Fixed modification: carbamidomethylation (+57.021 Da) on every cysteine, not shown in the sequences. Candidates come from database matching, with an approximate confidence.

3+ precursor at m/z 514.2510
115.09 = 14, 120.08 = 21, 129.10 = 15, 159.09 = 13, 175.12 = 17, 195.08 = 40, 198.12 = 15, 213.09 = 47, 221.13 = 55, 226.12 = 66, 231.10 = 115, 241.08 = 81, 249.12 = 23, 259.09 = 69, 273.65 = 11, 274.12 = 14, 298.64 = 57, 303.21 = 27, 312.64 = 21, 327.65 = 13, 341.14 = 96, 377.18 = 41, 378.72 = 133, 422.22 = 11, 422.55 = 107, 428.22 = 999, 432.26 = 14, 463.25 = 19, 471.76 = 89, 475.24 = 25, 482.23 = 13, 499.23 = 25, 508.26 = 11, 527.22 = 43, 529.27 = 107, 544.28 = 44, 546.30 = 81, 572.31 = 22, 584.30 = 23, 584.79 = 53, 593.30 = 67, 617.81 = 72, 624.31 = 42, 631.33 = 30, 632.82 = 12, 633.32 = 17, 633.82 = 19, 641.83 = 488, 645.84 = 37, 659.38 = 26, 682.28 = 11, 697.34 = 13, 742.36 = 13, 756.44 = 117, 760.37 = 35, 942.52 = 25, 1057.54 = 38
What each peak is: 175.12 [y(1)] | 303.21 [y(2)] | 432.26 [y(3)] | 546.30 [y(4)] | 273.65 [y(4)++] | 659.38 [y(5)] | 756.44 [y(6)] | 378.72 [y(6)++] | 942.52 [y(7)] | 471.76 [y(7)++] | 1057.54 [y(8)] | 529.27 [y(8)++] | 593.30 [y(9)++] | 641.83 [y(10)++] | 428.22 [y(10)+++] | 259.09 [b(2)] | 463.25 [y(7)-NH3++] | 584.30 [y(9)-H2O++] | 584.79 [y(9)-NH3++] | 632.82 [y(10)-H2O++] | 633.32 [y(10)-NH3++] | 697.34 [y(11)-H2O++] | 241.08 [b(2)-H2O] | 231.10 [a(2)] | 198.12 [internal-PQ-CO] | 226.12 [internal-PQ] | 341.14 [internal-PQD] | 527.22 [internal-PQDW] | 159.09 [imm W] | 633.82 [y(10)-NH3++ 13C]
Candidates, best first:
1) EEPQDWPLNEKR, probability 99%
Mods: none | Molecular formula: C67H101N19O23 | Share of listed intensity explained: 77% | Observed mass: 1539.731 Da

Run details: Experimental condition: run type: standard. Precursor fragmentation: HCD. Sample: chemically synthesised peptides.